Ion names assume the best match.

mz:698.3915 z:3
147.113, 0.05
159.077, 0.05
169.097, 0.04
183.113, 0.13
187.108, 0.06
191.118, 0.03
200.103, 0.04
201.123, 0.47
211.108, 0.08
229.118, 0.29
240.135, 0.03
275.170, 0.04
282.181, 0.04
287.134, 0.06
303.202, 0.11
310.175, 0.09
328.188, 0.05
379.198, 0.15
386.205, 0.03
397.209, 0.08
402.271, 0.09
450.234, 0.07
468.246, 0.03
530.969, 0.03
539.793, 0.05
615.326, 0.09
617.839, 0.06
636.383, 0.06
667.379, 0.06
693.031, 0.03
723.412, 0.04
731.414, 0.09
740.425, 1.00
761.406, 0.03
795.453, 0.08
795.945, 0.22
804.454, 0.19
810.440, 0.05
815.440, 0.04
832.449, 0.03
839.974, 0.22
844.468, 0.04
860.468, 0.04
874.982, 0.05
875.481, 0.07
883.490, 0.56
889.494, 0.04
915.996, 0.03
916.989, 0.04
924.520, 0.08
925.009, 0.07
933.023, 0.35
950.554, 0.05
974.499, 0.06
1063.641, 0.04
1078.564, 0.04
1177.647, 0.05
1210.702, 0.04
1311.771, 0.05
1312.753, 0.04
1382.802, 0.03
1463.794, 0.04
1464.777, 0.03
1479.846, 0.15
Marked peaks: {"147.113": "y1", "159.077": "int(SA)", "169.097": "int(PA)", "187.108": "int(VS)", "200.103": "int(AQ)", "201.123": "a2", "211.108": "b2-H2O", "229.118": "b2", "287.134": "int(SAQ)", "303.202": "y3", "310.175": "b3-H2O", "328.188": "b3", "386.205": "int(VSAQ)", "397.209": "b4-H2O", "402.271": "y4", "468.246": "b5-H2O", "636.383": "y6", "723.412": "y7", "731.414": "y14-H2O++", "740.425": "y14++", "795.453": "y15-H2O++", "795.945": "y15-NH3++", "804.454": "y15++", "839.974": "y16++", "874.982": "y17-NH3++", "875.481": "y17-NH3++ iso1", "883.490": "y17++", "933.023": "y18++", "950.554": "y9", "1063.641": "y10", "1210.702": "y11", "1382.802": "y13", "1479.846": "y14"}
Best match: EVVSAQPATFLARSPHVGVK, 99%
Theoretical neutral mass: 2092.1429 Da
Mass error: +4.7 ppm
Bond coverage: 14 of 19
Organism: Homo sapiens

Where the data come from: The sample was prepared from Homo sapiens. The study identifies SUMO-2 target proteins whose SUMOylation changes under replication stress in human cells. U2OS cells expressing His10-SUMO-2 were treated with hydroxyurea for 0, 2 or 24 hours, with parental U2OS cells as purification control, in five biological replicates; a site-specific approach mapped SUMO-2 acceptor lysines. Recorded for this sample: strain: U2OS; treatment: hydroxyurea; time: 24 h; extract: His10-SUMO-2 conjugate purification (denaturing). Digested with trypsin. Which fragmentation method? HCD.